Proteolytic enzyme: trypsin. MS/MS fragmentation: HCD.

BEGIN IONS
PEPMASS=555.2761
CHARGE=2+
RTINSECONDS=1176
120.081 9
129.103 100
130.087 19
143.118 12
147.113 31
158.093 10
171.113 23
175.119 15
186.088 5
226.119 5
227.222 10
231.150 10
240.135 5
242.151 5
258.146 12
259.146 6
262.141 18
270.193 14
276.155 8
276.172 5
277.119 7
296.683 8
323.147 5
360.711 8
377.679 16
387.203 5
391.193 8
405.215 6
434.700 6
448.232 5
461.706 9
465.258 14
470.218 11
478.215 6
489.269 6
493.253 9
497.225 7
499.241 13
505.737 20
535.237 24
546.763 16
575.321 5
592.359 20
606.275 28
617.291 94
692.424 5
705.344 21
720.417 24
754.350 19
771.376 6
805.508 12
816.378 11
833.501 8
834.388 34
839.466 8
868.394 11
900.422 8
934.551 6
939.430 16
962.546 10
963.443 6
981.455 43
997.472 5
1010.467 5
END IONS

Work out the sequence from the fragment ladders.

A neutral mass of 1108.538 Da follows from the precursor at m/z 555.2761 with charge 2+.

y-ion series, C-terminus onward, starting at 19.018 (water plus a proton):
y1 147.113: +128.095 = K
y2 262.141: +115.028 = D
y4 478.215: +216.074 = maybe C + L/I, or D + T, or E + S; order not shown
y5 535.237: +57.022 = G
y6 606.275: +71.038 = A
y7 705.344: +99.069 = V
y8 834.388: +129.044 = E
y9 981.455: +147.067 = F
Gap between the last y ion and the whole peptide (MH+): 128.09 = K

b series, read from the N-terminus, beginning at a proton (1.007):
b2 276.172: +275.165 = maybe F + K; order not shown
b3 405.215: +129.043 = E
b5 575.321: +170.106 = maybe A + V, or G + L/I; order not shown
b? 963.443: +388.122 = a stretch of undetermined residues
What remains between the final b ion and the whole peptide (MH+, less water)? 128.09 = K

These singly charged ions give only part of the sequence: KFEVAG(216.074 Da)DK.

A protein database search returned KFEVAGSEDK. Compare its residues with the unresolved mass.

216.074 Da is SE, whose residues add up to 216.075.
Total: 1108.540 Da calculated, 1108.538 Da from the precursor.

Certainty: 99%
Peak labels:
120.081  imm F
129.103  y1-H2O
130.087  y1-NH3
147.113  y1
259.146  b2-NH3
262.141  y2
276.172  b2
387.203  b3-H2O
405.215  b3
478.215  y4
535.237  y5
546.763  precursor-NH3 2+
575.321  b5
606.275  y6
705.344  y7
816.378  y8-H2O
834.388  y8
963.443  b9
981.455  y9
Likely interfering peptide: RLPPQQIEK (2+), giving b2 270.193, y2 276.155, b5 592.359, b6 720.417, b7 833.501, y7 839.466, b8 962.546